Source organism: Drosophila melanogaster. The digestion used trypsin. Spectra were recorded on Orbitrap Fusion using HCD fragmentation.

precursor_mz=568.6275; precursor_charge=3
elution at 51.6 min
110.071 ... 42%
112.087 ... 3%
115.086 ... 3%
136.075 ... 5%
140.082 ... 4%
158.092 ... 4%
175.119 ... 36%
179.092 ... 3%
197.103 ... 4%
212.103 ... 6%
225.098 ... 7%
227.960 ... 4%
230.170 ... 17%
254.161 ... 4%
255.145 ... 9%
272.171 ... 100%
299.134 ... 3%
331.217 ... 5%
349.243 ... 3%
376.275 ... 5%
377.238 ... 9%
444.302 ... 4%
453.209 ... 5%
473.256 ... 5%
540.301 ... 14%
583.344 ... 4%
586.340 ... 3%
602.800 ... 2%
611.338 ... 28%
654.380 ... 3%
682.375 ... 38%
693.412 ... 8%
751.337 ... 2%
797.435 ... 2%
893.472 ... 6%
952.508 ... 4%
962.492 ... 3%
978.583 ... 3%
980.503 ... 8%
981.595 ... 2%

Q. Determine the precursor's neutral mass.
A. The m/z less the proton mass (1.00728), all multiplied by 3, is 1702.861 Da.

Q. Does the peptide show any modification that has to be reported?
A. Yes, specifically a TMT 6/10/11-plex tag on the N-terminus.

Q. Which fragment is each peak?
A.
mz,ion
175.119,y1 +R
272.171,y2 +P
377.238,b1 +[TMT6plex]-F
540.301,b2 +Y
611.338,b3 +A
682.375,b4 +A
893.472,b6 +PN
980.503,b7 +S
602.800,b9²⁺ +HS
158.092,y1-NH3
254.161,y2-H2O
255.145,y2-NH3
962.492,b7-H2O
349.243,a1
583.344,a3
654.380,a4
952.508,a7
197.103,int(SH-CO)
212.103,int(PN)
225.098,int(SH)
299.134,int(PNS)
453.209,int(HSID)
110.071,H immonium
112.087,R-NH3 immonium
136.075,Y immonium
230.170,intact tag

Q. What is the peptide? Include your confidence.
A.
1) [TMT6plex]-FYAAPNSHSIDPR	firm

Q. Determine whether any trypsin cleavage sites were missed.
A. Zero missed sites.